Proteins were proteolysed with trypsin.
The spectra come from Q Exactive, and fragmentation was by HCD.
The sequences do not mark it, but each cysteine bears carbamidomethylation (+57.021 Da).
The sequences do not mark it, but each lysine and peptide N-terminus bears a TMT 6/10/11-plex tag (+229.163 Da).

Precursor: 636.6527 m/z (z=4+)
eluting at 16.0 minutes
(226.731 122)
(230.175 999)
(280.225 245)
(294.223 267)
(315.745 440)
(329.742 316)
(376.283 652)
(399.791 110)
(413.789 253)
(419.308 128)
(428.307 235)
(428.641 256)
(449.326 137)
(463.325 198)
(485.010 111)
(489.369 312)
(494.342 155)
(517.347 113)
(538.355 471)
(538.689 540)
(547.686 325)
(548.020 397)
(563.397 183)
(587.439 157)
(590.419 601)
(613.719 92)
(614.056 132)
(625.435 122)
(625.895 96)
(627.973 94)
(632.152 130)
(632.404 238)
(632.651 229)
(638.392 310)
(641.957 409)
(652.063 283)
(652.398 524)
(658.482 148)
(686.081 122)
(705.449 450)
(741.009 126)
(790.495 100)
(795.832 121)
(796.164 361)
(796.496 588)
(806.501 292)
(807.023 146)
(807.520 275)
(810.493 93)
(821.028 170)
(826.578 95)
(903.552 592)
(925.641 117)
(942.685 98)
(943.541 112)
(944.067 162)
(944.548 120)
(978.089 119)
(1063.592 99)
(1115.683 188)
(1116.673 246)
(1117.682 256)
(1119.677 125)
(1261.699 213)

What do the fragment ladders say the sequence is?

The 4+ precursor at m/z 636.6527 corresponds to a neutral mass of 2542.582 Da.

The y ions, taken from the C-terminus, build up from water plus a proton (19.018):
y1 376.283: +357.265 = K(+229.16)
y2 489.369: +113.086 = L/I
y3 590.419: +101.050 = T
y4 705.449: +115.030 = D
y5 806.501: +101.052 = T
y6 903.552: +97.051 = P
y7 1063.592: +160.040 = C(+57.02)
y9 1261.699: +198.107 = a gap consistent with P + T
From the last y ion to the intact peptide (MH+): 1281.89 = a stretch of undetermined residues

b ladder, read from the N-terminal end, beginning with a proton (1.007):
b1 587.439: +586.432 = K(+229.16) with the terminal +229.16
b2 658.482: +71.043 = A
b4 826.578: +168.096 = a gap consistent with A + P
b5 925.641: +99.063 = V

The complement of y 1261.699 lies 357.26 from b 925.641: K(+229.16)

Partial sequence: KA(168.096 Da)VK(198.107 Da)CPTDTLK. Leu and Ile weigh the same, so both are written L.

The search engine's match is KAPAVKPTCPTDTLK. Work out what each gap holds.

- PA: calculated 168.090, observed 168.096
- PT: calculated 198.100, observed 198.107
Its calculated mass is 2542.533 Da, and the precursor gives 2542.582.

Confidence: almost certain
Peak assignments: 230.175 whole tag, 376.283 y1, 590.419 y3, 903.552 y6, 652.398 b12^3+ M+1, 705.449 y4, 641.957 b6^2+, 548.020 b9^3+ M+1, 547.686 b9^3+, 329.742 b2^2+, 489.369 y2, 806.501 y5, 652.063 b12^3+, 294.223 b1^2+, 428.641 b6^3+ M+1, 413.789 b4^2+, 632.404 precursor-H2O^4+ M+1, 428.307 b6^3+, 632.651 precursor-H2O^4+ M+2, 1261.699 y9, 463.325 b5^2+, 821.028 b9^2+, 587.439 b1, 494.342 b8^3+, 658.482 b2, 614.056 b11^3+ M+1, 632.152 precursor-H2O^4+, 741.009 b8^2+, 625.435 PAVK internal, 925.641 b5, 1063.592 y7, 826.578 b4, 613.719 b11^3+